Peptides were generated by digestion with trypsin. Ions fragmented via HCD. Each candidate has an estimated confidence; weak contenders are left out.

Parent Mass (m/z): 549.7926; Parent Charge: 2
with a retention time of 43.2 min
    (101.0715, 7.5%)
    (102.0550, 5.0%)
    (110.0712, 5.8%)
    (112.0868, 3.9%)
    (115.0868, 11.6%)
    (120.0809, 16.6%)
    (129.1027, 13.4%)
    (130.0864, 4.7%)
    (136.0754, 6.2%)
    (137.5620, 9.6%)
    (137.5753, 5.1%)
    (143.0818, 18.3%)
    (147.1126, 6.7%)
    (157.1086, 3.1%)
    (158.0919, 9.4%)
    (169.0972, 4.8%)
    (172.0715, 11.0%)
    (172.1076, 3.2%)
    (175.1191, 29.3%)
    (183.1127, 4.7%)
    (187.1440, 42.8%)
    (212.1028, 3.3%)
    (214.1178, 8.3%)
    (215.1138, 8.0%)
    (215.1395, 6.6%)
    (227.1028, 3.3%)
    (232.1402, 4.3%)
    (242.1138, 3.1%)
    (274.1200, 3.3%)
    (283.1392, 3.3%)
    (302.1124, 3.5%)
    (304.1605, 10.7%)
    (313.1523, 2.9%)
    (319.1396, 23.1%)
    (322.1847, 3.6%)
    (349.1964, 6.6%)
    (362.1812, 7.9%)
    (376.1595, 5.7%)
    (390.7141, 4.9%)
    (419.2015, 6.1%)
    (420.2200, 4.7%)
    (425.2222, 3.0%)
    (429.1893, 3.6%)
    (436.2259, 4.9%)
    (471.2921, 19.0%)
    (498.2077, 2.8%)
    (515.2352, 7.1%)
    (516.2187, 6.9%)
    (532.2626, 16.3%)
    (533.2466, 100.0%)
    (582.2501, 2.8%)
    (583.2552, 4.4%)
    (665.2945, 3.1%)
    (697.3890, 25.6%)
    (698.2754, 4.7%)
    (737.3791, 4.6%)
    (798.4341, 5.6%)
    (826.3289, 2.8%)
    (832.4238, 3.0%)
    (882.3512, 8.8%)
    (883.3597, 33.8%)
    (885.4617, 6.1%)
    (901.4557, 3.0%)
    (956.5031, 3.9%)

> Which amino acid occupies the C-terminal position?
Lysine, symbol K.

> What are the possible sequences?
AAASTPEPNLK
Posterior probability: 99%

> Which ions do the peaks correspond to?
697.3890 y6, 471.2921 y4, 143.0818 b2, 129.1027 y1-H2O, 115.0868 a2, 214.1178 b3, 147.1126 y1, 349.1964 y6²⁺, 885.4617 y8, 798.4341 y7, 102.0550 imm. E, 390.7141 y7-H2O²⁺, 130.0864 y1-NH3, 956.5031 y9, 283.1392 b4-H2O

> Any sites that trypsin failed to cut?
None.

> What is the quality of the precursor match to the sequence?
m/z calculated: 549.7931. Resulting error: -0.9 ppm.